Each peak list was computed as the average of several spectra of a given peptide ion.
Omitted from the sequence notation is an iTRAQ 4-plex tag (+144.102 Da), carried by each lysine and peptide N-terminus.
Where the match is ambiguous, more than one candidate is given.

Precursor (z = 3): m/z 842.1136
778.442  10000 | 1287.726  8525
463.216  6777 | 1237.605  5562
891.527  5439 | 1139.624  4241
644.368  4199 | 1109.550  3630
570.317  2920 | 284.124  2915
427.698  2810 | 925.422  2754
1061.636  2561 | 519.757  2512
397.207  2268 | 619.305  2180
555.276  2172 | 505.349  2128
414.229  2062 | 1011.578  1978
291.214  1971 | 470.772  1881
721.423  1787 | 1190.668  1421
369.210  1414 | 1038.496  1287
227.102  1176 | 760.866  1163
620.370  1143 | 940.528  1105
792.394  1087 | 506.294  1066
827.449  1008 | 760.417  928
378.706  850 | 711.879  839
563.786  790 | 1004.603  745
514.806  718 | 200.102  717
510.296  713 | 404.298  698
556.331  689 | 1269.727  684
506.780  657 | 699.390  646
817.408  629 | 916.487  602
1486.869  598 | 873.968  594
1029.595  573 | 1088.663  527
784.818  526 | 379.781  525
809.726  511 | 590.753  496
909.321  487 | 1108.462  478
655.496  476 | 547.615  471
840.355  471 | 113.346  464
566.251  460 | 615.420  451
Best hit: RSVS(ph)EAALAQPEGLLGTDTLK
Estimated confidence: leaning
Alternatives: RS(ph)VSEAALAQPEGLLGTDTLK - doubtful
From protein: Hormone-sensitive lipase (Lipe, P54310)
Position in protein: 556-576
Assignments for the leading candidate:
AQ internal	200.102
PE internal	227.102
PEG internal	284.124
y1	291.214
b6-H3PO4²⁺	378.706
PEGL internal	397.207
y2	404.298
b7-H3PO4²⁺	414.229
b6²⁺	427.698
b7²⁺	463.216
b8-H3PO4²⁺	470.772
y3	505.349
b9-H3PO4²⁺	506.294
PEGLL internal	510.296
b8²⁺	519.757
b9²⁺	555.276
b4-H3PO4	556.331
b10-H3PO4²⁺	570.317
b10²⁺	619.305
y4	620.370
y11²⁺	644.368
y12-H2O²⁺	699.390
b13-H3PO4²⁺	711.879
y5	721.423
b13²⁺	760.866
y6	778.442
b14²⁺	817.408
b7-H3PO4	827.449
y7	891.527
b7	925.422
b8-H3PO4	940.528
y8	1004.603
b9-H3PO4	1011.578
b8	1038.496
y9	1061.636
b9	1109.550
b10-H3PO4	1139.624
y10	1190.668
b10	1237.605
y11-H2O	1269.727
y11	1287.726

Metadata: The origin of the sample is Mus musculus. How were the ions fragmented? By HCD.